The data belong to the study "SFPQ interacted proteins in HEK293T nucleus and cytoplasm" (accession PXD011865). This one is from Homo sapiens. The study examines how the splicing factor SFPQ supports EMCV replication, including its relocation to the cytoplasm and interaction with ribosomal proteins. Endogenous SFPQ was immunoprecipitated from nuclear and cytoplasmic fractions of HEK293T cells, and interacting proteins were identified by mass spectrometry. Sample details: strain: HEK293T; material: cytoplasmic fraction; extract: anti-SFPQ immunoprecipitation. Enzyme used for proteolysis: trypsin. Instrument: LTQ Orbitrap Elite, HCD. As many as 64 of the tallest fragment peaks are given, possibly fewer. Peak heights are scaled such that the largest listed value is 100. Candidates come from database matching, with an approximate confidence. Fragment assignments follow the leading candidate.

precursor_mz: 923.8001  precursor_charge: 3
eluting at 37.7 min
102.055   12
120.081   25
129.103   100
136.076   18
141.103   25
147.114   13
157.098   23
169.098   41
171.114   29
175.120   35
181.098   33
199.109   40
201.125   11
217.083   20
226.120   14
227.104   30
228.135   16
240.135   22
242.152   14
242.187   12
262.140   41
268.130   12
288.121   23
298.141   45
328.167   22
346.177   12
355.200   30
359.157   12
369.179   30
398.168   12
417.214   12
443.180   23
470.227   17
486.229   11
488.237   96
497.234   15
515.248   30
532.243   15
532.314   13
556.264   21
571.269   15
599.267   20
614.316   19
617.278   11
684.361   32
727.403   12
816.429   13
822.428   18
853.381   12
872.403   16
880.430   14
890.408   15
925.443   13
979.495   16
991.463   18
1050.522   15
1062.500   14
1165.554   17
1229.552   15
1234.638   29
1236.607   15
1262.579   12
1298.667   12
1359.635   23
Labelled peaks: 102.055 is imm(E) | 129.103 is a2+ | 157.098 is b2+ | 226.120 is b3-H2O+ | 242.152 is internal AAV | 262.140 is y2+ | 288.121 is internal SEA | 298.141 is internal PAE | 355.200 is internal PEK | 359.157 is internal SEAA | 369.179 is internal PAEA | 443.180 is internal PSEE | 470.227 is y4-H2O+ | 488.237 is y4+ | 497.234 is b6-H2O+ | 515.248 is b6+ | 556.264 is internal PSEEL | 599.267 is y5-H2O+ | 614.316 is b7+ | 617.278 is y5+ | 727.403 is b8+ | 872.403 is y8-H2O+ | 890.408 is y8+ | 991.463 is y9+ | 1062.500 is y10+ | 1262.579 is y12+ | 1359.635 is y13+
Proposed peptide: GVSEAAVLKPSEELPAEATSSVEPEKD (prob. 90%)
Molecular formula: C118H193N29O47
Intensity explained: 50%
Protein match: SR-related and CTD-associated factor 4 (SCAF4, O95104)
Taxon: Homo sapiens
Neutral mass: 2768.378 Da
Stretches of unproven order: G1-V2, S3-A6, K9-L14, A16-E17, S20-V22, P24-E25, K26-D27